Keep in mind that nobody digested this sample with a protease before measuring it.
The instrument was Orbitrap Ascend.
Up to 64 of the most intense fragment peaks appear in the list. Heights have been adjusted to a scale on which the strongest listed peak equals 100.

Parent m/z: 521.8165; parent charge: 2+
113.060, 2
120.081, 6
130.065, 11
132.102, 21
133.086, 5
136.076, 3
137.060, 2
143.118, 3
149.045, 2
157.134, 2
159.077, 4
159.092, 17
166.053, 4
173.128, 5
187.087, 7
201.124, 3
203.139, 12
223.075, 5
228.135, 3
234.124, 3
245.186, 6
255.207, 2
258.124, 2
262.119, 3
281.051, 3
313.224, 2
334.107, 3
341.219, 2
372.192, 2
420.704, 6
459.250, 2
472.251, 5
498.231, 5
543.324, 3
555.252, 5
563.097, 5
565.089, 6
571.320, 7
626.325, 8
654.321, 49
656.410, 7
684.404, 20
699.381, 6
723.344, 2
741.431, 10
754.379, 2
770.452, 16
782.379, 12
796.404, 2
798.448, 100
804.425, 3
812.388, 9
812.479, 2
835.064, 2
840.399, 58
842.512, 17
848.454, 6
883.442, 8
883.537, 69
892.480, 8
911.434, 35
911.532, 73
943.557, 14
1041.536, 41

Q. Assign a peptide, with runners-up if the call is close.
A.
  VTDRVIGGLL, 0.99

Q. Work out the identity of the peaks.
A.
132.102 → y1
245.186 → y2
842.512 → y8
943.557 → y9
201.124 → b2
472.251 → b4
571.320 → b5
684.404 → b6
741.431 → b7
798.448 → b8
911.532 → b9
341.219 → y4-H2O
173.128 → a2
543.324 → a5
656.410 → a6
770.452 → a8
883.537 → a9
228.135 → internal IGG

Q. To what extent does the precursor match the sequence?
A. Compared with the calculated m/z (521.8164), the error amounts to +0.2 ppm.

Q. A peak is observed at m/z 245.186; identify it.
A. The peak at m/z 245.186 is the ion y2, which here means the last 2 residues (LL), charge 1+.

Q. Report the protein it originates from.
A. Collagen alpha-3(VI) chain (COL6A3, P12111), residues 3040 to 3049.

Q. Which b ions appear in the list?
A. b2, b4, b5, b6, b7, b8 and b9.